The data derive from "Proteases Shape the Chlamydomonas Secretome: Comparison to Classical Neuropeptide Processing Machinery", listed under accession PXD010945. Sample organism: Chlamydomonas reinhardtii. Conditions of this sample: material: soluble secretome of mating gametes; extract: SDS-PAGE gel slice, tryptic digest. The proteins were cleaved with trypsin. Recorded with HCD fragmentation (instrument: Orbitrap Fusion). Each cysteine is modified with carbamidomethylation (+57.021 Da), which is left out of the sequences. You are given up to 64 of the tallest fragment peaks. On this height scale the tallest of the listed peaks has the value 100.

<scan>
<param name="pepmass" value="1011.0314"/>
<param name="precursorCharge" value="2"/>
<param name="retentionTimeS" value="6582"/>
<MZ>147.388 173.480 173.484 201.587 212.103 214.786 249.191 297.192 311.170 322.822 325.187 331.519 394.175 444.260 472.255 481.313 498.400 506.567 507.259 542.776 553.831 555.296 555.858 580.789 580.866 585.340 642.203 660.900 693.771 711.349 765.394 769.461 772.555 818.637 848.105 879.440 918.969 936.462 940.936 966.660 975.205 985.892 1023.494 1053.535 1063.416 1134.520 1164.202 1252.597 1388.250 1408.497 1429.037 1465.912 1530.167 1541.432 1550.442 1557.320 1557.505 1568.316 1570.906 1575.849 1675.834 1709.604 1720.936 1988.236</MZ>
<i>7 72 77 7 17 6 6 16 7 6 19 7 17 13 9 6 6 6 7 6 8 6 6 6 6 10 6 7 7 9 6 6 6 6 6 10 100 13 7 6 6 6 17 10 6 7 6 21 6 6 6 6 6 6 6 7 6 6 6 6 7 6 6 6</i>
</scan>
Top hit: LAPGGIFITQSGPAGFLSCK - 0.90
Chemical formula: C92H145N23O26S
Mass error: +1.5 ppm
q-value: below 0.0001
Stretches of unproven order: L1-A2, P3-I8, T9-Q10, P13-A14, G15-F16, S18-K20
Fragment assignments: internal-PGG 212.103; internal-PGGI 325.187; y3 394.175; internal-PGGIF 472.255; y4 507.259; internal-PGGIFI 585.340; y6 711.349; b8 769.461; y8 879.440; y18 2+ 918.969; y9 936.462; y10 1023.494; y11-NH3 1134.520; y12 1252.597